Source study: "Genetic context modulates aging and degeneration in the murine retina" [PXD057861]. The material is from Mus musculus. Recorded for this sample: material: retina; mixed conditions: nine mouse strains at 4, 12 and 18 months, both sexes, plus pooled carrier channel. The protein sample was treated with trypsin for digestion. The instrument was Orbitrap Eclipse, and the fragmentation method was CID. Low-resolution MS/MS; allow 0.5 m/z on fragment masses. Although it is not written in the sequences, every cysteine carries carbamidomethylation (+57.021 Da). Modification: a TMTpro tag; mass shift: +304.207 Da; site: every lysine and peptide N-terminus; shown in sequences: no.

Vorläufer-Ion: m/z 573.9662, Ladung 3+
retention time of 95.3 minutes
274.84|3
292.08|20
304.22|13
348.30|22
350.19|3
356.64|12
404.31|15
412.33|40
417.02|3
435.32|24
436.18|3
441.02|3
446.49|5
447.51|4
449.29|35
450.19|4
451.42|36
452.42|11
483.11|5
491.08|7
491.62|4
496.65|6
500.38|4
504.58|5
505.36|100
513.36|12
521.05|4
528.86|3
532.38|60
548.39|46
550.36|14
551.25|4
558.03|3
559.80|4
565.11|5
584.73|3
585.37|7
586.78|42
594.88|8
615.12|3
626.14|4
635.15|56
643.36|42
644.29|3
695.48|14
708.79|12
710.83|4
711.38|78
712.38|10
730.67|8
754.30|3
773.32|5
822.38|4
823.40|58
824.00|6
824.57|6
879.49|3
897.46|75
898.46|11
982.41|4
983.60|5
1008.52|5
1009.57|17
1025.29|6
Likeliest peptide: VQYQWYLMER - 99%
Mods: only the fixed ones; Chemical formula: C74[13C]7H119N17[15N]2O20S; Theoretical neutral mass: 1718.8775 Da; Precursor mass error: -0.4 ppm; Intensity explained: 70%; Backbone bonds with an ion: 8 of 9; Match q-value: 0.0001; Protein's organism: Mus musculus; Neutral mass: 1718.877 Da
Explained peaks:
505.36  b5²⁺
711.38  y5
897.46  y6
532.38  b2
823.40  b4
548.39  y4
586.78  b6²⁺
643.36  b7²⁺
412.33  b4²⁺
449.29  y6²⁺
435.32  y3
1009.57  b5
404.31  b1
695.48  b3
304.22  y2
356.64  y5²⁺
708.79  b8²⁺
513.36  y7²⁺
898.46  y6 iso1
712.38  y5 iso1
594.88  y8²⁺
1008.52  y7-NH3
436.18  y3 iso1
879.49  y6-H2O